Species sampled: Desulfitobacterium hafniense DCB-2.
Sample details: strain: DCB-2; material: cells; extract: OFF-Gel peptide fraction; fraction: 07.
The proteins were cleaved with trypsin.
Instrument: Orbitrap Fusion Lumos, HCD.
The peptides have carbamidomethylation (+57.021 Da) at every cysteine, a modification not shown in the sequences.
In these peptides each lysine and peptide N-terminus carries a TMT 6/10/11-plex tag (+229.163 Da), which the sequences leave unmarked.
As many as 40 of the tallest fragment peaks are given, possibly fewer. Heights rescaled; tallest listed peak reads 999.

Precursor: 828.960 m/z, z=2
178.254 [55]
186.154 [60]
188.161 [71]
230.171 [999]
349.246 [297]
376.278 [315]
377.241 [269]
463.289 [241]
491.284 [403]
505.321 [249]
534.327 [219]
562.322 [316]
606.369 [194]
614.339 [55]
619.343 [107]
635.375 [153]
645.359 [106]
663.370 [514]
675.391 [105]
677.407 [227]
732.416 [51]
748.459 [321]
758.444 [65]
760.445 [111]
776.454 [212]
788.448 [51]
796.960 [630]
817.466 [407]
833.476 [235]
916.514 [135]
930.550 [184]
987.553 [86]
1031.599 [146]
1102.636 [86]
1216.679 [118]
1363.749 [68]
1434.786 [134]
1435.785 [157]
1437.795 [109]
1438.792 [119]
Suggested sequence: FNATIGM[+15.9949]ATEK, 99%
Modified residues: oxidation on M7 | Molecular formula: C67[13C]8H123N15[15N]2O22S | Theoretical neutral mass: 1655.8958 Da | Backbone bonds with an ion: 10 of 10 | Source protein: Aminotransferase class I and II (Dhaf_2948, B8FYP8) | Protein positions: 50-60 | Organism: Desulfitobacterium hafniense | Neutral mass: 1655.905 Da
Assigned peaks: 230.171 (tag ion), 349.246 (a1+), 376.278 (y1+), 377.241 (b1+), 463.289 (a2+), 491.284 (b2+), 505.321 (y2+), 534.327 (a3+), 562.322 (b3+), 606.369 (y3+), 635.375 (a4+), 645.359 (b4-H2O+), 663.370 (b4+), 677.407 (y4+), 748.459 (a5+), 758.444 (b5-H2O+), 760.445 (y5-CH4SO+), 776.454 (b5+), 796.960 (precursor-CH4SO++), 817.466 (y6-CH4SO+), 833.476 (b6+), 916.514 (b7-CH4SO+), 930.550 (y7-CH4SO+), 987.553 (b8-CH4SO+), 1031.599 (y8-CH4SO+), 1102.636 (y9-CH4SO+), 1216.679 (y10-CH4SO+)